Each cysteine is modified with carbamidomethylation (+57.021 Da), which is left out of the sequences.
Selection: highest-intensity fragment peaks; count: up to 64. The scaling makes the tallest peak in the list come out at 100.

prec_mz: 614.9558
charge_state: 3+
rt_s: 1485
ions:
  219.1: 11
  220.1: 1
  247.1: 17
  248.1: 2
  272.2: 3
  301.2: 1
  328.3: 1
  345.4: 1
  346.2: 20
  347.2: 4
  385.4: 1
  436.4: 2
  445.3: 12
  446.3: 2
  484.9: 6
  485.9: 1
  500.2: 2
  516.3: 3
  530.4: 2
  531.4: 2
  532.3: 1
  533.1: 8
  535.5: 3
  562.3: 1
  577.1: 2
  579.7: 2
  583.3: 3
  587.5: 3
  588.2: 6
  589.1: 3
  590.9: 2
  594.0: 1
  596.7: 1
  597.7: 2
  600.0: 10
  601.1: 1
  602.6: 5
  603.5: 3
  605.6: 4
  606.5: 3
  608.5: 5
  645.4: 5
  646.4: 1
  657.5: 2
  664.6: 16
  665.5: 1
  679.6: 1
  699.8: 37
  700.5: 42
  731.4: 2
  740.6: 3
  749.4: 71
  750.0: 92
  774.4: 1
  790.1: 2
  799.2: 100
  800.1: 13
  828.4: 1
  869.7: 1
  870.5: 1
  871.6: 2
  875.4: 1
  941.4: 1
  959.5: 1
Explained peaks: [(484.9, "y10++"), (664.6, "y13++"), (699.8, "y14++"), (749.4, "y15++"), (799.2, "y16++"), (533.1, "y16+++"), (247.1, "b2+"), (346.2, "b3+"), (445.3, "b4+"), (516.3, "b5+"), (740.6, "y15-H2O++"), (219.1, "a2+"), (600.0, "y12++ or b11++"), (446.3, "b4+ isotope")]
Match: DMVVAEETHGEDGLGGVK (99%)
Chemical formula: C76H123N21O30S
Calculated mass: 1841.8465 Da
Bonds covered: 5 of 17

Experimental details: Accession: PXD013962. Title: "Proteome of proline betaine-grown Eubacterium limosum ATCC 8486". Sample: Eubacterium limosum. Experimental condition: strain: ATCC 8486; material: cells; medium: defined medium with 50 mM proline betaine; treatment: growth substrate proline betaine. For digestion, trypsin was used. Tandem mass spectra were obtained on Orbitrap Fusion. The fragment scans are low resolution (about ±0.5 m/z).